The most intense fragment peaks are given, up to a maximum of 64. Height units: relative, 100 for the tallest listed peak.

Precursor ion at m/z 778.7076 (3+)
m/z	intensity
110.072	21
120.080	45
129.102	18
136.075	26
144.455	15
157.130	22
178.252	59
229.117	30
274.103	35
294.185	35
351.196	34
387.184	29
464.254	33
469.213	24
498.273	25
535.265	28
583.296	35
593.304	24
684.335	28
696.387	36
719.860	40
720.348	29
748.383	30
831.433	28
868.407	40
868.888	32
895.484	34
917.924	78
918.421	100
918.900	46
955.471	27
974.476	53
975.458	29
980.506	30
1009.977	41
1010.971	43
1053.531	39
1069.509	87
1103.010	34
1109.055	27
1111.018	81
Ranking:
1. LN[+0.9840]SAIVYDRDFQYSYFGFK, probability 99%
Elemental formula: C111H152N24O32; Precursor mass error: +0.2 ppm; Bonds covered: 9 of 18; Observed mass: 2333.101 Da
Assignments:
110.072	21	?
120.080	45	imm F
129.102	18	y1-H2O
136.075	26	imm Y
144.455	15	?
157.130	22	?
178.252	59	?
229.117	30	b2
274.103	35	N[+0.9840]SA internal
294.185	35	y2
351.196	34	y3
387.184	29	b4
464.254	33	?
469.213	24	?
498.273	25	y4
535.265	28	?
583.296	35	?
593.304	24	?
684.335	28	?
696.387	36	?
719.860	40	?
720.348	29	y11-H2O(2+)
748.383	30	?
831.433	28	?
868.407	40	y13(2+)
868.888	32	?
895.484	34	?
917.924	78	y14(2+)
918.421	100	y14(2+) isotope
918.900	46	?
955.471	27	?
974.476	53	y15(2+)
975.458	29	?
980.506	30	?
1009.977	41	y16(2+)
1010.971	43	?
1053.531	39	?
1069.509	87	?
1103.010	34	?
1109.055	27	?
1111.018	81	y18(2+)

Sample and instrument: Recorded for this sample: organism: Saccharomyces cerevisiae. The proteins underwent trypsin digestion. Fragmentation used: HCD.